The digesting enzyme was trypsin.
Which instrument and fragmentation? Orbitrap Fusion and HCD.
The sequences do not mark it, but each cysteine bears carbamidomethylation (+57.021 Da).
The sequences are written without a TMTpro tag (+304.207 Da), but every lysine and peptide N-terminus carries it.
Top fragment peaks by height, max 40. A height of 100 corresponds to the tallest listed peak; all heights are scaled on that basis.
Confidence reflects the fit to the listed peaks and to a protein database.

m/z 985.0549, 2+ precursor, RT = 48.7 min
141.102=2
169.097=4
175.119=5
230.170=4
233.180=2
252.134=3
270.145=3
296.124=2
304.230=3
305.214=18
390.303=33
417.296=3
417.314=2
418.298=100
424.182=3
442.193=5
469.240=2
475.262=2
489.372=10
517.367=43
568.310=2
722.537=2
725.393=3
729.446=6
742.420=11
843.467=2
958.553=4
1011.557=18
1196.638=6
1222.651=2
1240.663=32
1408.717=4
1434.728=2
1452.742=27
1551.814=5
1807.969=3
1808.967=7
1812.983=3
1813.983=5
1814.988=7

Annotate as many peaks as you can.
{"y1+ +R": 175.119, "y4+ +SNV": 475.262, "y7+ +PAV": 742.420, "y8+ +T": 843.467, "y10+ +PA": 1011.557, "y12+ +TQ": 1240.663, "y14+ +PD": 1452.742, "y15+ +V": 1551.814, "b1+ +L": 418.298, "b2+ +V": 517.367, "b4+ +PD": 729.446, "b6+ +TQ": 958.553, "y7-NH3+": 725.393, "y12-H2O+": 1222.651, "y14-H2O+": 1434.728, "a1+": 390.303, "a2+": 489.372, "internal-PA-CO": 141.102, "internal-PA": 169.097, "internal-PAT-H2O": 252.134, "internal-PAT": 270.145, "internal-PDTQ": 442.193, "internal-PAVSN": 469.240, "internal-PAVSNV": 568.310, "intact tag": 305.214}

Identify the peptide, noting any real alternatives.
#1 LVPDTQPATPAVSNVR	almost certain